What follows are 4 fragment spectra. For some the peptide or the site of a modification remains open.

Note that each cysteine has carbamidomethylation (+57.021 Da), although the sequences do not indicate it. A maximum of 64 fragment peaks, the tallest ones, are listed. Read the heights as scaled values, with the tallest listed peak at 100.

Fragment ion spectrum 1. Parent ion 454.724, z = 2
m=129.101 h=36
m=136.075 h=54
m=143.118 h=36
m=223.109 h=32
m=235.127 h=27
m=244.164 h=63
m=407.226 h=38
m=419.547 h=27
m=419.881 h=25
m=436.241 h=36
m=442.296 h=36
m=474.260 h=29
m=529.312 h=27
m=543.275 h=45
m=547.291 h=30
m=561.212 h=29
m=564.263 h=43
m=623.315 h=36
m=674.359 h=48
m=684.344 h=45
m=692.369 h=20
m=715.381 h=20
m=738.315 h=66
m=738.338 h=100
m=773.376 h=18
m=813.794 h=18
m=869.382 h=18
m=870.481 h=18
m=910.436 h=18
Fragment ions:
ion	m/z
y2	244.164
y3	407.226
y5	623.315
y6	738.338
y1-H2O	129.101
a2	143.118
imm Y	136.075
Match: AVDSEYPK
Confidence: 0.80
Not ruled out: none in contention
Neutral mass: 907.433 Da

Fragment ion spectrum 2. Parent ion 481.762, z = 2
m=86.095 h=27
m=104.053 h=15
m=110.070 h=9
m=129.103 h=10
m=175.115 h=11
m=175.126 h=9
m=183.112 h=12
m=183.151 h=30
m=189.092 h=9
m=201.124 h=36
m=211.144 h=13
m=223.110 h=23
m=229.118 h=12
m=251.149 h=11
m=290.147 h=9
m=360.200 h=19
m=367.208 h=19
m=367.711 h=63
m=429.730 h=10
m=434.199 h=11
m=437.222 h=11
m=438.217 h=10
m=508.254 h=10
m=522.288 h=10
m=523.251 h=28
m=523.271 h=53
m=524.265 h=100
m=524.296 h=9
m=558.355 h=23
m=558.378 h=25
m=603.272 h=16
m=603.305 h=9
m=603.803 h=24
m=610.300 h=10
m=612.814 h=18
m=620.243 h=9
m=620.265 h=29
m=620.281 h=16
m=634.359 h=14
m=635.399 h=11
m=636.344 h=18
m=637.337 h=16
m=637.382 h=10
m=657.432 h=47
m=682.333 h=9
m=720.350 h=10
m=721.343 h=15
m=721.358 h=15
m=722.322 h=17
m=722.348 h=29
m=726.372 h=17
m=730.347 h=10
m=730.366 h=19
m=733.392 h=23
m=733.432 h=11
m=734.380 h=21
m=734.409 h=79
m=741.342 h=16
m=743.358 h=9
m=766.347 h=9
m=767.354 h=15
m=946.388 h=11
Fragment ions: no ion series assigned
Match: no confident match
Neutral mass: 961.509 Da

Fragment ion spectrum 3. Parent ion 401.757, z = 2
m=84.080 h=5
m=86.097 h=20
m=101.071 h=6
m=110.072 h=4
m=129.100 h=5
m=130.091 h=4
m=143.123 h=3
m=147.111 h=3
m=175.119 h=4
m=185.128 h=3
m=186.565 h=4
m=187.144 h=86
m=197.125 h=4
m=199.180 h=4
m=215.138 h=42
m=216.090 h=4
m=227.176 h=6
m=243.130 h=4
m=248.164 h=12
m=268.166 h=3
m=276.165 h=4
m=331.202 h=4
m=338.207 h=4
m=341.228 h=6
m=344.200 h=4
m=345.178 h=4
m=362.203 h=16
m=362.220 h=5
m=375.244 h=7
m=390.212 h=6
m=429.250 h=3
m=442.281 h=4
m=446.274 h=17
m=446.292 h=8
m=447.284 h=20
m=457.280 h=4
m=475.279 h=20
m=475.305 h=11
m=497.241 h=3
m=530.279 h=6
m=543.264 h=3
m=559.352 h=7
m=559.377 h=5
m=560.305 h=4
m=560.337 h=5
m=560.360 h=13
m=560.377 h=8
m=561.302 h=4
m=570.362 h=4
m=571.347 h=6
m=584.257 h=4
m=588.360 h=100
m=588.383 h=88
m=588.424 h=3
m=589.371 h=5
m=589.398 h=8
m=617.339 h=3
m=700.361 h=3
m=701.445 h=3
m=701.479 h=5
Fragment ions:
ion	m/z
y1	147.111
y2	248.164
y3	362.203
y4	475.279
y5	588.383
y6	701.445
b2	215.138
y1-H2O	129.100
y3-NH3	345.178
y4-H2O	457.280
y5-H2O	570.362
y5-NH3	571.347
b2-H2O	197.125
a2	187.144
internal IL-CO	199.180
internal IL	227.176
imm K-NH3	84.080
imm L/I	86.097
Match: TILLNTK
Confidence: 0.95
Not ruled out: none in contention
Calculated monoisotopic mass: 801.4960 Da; Bond coverage: 6 of 6; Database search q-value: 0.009; Neutral mass: 801.499 Da

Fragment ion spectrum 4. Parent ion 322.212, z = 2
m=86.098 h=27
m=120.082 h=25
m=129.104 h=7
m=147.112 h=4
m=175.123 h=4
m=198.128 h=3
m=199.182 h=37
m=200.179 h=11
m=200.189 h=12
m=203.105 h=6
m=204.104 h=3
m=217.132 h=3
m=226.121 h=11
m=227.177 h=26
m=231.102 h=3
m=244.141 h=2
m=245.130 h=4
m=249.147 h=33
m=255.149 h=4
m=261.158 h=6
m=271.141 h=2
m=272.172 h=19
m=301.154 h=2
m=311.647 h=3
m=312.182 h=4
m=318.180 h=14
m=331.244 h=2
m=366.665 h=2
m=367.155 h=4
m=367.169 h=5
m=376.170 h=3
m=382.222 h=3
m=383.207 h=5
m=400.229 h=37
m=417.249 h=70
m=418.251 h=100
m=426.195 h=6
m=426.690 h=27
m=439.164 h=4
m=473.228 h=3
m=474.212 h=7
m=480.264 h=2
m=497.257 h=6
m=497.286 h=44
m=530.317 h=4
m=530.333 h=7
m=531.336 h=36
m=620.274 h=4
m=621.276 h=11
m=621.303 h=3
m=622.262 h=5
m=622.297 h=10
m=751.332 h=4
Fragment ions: no ion series assigned
Match: no peptide assigned
Neutral mass: 642.409 Da

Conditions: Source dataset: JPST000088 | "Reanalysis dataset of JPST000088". This one is from Homo sapiens. The sample was digested using trypsin. What were the spectra measured on? TripleTOF 5600.